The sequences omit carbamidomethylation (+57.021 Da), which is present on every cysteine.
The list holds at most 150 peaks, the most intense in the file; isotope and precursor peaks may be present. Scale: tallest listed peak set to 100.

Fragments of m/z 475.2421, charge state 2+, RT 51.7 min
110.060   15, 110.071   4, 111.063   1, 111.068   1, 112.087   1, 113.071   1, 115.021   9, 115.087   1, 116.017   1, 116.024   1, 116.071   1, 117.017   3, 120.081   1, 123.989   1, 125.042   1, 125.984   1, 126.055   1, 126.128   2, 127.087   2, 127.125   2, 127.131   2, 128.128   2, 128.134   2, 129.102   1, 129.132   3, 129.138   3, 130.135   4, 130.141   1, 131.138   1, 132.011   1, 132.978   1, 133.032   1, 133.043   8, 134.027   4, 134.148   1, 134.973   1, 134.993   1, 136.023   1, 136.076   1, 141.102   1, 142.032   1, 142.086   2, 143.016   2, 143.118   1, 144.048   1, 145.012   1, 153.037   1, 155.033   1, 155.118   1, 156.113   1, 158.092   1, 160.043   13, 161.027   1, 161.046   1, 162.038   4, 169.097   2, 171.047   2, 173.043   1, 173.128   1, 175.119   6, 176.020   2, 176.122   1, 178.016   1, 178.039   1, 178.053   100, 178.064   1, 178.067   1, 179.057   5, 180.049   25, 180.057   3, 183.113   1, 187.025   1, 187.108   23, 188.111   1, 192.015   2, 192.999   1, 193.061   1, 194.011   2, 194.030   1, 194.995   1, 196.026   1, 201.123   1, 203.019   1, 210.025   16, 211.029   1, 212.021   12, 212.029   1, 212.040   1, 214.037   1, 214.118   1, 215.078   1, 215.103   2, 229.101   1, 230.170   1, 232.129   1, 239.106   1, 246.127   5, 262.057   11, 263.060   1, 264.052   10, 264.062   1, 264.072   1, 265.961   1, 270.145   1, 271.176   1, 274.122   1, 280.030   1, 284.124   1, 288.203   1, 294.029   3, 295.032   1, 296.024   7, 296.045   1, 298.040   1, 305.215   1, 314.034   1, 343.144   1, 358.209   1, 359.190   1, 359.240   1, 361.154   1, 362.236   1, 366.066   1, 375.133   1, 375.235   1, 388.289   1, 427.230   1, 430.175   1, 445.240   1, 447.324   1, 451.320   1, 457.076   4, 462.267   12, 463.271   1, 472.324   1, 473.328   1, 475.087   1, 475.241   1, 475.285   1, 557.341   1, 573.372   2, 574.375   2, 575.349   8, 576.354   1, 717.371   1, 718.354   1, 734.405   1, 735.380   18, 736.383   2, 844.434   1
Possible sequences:
- DVCLSSLR, 99%
Mods: only the fixed ones | Error: -0.2 ppm | Explained intensity: 21% | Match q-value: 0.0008
Ion assignments:
y1 175.119
y2 288.203
y3 375.235
y4 462.267
y5 575.349
y6 735.380
b2 215.103
b3 375.133
y1-NH3 158.092
y2-NH3 271.176
y3-NH3 358.209
y4-NH3 445.240
y5-H2O 557.341
y6-H2O 717.371
y6-NH3 718.354
y6-H2O 2+ 359.190
a2 187.108
parent 2+ 475.241
imm. R-NH3 112.087
imm. C(cam) 133.043
y1 isotope 176.122
a2 isotope 188.111
y4 isotope 463.271
y5 isotope 576.354
y6 isotope 736.383

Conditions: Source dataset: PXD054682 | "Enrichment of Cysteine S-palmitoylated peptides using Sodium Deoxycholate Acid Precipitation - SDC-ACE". Species listed for the study: Acyrthosiphon pisum and Mus musculus. Conditions of this sample: material: tissue membrane protein fraction (pooled TMT mix of six tissues); tmt channels: kidney, heart, brain, liver, brown adipose tissue, white adipose tissue (2 replicates each), tissue mixture; extract: SDC-ACE enriched de-palmitoylated peptides; method: TMTpro labelling, high pH RP fractionation, Orbitrap Exploris 480, HCD; fraction: high pH fraction 03. Protease: trypsin. Fragmentation method: HCD.